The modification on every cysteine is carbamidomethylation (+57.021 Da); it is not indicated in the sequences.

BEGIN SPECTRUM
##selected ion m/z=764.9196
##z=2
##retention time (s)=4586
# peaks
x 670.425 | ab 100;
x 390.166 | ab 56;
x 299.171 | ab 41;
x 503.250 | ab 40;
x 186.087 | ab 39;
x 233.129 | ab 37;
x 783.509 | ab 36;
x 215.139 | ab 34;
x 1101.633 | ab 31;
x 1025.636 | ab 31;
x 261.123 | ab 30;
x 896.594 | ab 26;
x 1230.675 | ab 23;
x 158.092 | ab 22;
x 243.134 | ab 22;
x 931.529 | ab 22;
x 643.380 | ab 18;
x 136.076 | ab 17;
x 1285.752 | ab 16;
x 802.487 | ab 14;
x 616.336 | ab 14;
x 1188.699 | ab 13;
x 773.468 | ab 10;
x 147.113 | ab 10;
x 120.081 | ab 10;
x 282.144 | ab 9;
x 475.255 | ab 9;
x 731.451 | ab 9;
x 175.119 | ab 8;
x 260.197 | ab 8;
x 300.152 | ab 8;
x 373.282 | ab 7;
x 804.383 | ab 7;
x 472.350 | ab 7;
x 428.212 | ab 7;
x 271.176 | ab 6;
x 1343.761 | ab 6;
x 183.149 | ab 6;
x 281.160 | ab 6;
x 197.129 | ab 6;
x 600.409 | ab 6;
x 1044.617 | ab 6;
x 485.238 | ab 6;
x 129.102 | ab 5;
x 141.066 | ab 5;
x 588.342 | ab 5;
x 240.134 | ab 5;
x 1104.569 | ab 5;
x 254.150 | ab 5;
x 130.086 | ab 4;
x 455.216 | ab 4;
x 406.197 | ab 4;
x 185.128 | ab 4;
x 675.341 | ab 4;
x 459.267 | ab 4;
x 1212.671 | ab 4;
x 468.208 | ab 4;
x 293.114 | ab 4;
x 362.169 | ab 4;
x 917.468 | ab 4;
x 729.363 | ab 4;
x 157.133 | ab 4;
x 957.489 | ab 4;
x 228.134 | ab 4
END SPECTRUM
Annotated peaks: 147.113 = y1, 260.197 = y2, 373.282 = y3, 472.350 = y4, 600.409 = y5, 731.451 = y6, 802.487 = y7, 931.529 = y8, 1044.617 = y9, 1101.633 = y10, 1230.675 = y11, 1343.761 = y12, 186.087 = b2, 299.171 = b3, 428.212 = b4, 485.238 = b5, 129.102 = y1-H2O, 130.086 = y1-NH3, 1212.671 = y11-H2O, 281.160 = b3-H2O, 282.144 = b3-NH3, 468.208 = b5-NH3, 158.092 = a2, 271.176 = a3
ID: NALEGLEAMQVLLK
Assignment confidence: 90%
Not ruled out: none found
Mods: none; Chemical formula: C67H117N17O21S; Theoretical neutral mass: 1527.8331 Da; Backbone bonds with an ion: 12 of 13; Source protein: histidine--tRNA ligase (PSYICH_LOCUS8868, A0A9P0CZA0); Location: 326-339; Neutral mass: 1527.825 Da; Order not shown by the fragments: N1-A2

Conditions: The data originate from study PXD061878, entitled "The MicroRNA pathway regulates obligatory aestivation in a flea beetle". The sample was sourced from Psylliodes chrysocephalus. Experimental condition: material: whole body, adult females (pool of 4). Protease: trypsin. MS2 spectra: HCD, acquired on Q Exactive.